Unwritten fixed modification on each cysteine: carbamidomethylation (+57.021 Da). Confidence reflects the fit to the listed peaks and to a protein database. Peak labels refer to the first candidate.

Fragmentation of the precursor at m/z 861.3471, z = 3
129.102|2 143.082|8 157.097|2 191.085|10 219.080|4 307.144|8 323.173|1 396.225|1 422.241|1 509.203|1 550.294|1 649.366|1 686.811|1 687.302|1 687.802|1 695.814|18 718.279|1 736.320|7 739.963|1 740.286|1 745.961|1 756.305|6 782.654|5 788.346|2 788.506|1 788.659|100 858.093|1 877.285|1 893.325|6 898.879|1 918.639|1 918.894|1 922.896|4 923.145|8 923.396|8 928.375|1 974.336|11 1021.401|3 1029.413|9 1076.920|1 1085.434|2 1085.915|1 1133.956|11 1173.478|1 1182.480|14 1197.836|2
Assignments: 307.14 = y2 +CK | 509.20 = y4 +SD | 893.33 = y7 +SCH | 695.81 = y11^2 | 1021.40 = y16^2 | 1085.43 = y17^2 +Q | 1133.96 = y18^2 +P | 756.31 = y18^3 | 1182.48 = y19^2 +P | 788.66 = y19^3 | 219.08 = b2 +SM | 129.10 = y1-H2O | 686.81 = y11-H2O^2 | 687.30 = y11-NH3^2 | 1076.92 = y17-NH3^2 | 1173.48 = y19-H2O^2 | 191.09 = a2 | 323.17 = internal PPQ | 687.80 = y11-NH3^2 iso1
Peptide: SMPPQCSCEDIRLN(deam)SCHSDCK
P(correct): 85%
Modified residues: deamidation on N14
Molecular formula: C99H160N32O39S5
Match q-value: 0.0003

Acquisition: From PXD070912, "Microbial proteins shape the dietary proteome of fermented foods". The sample: material: tempeh; extract: SDS lysate, S-Trap tryptic peptides. The sample was digested using trypsin. The mass spectrometer used was Orbitrap Exploris 480, with HCD as the fragmentation method.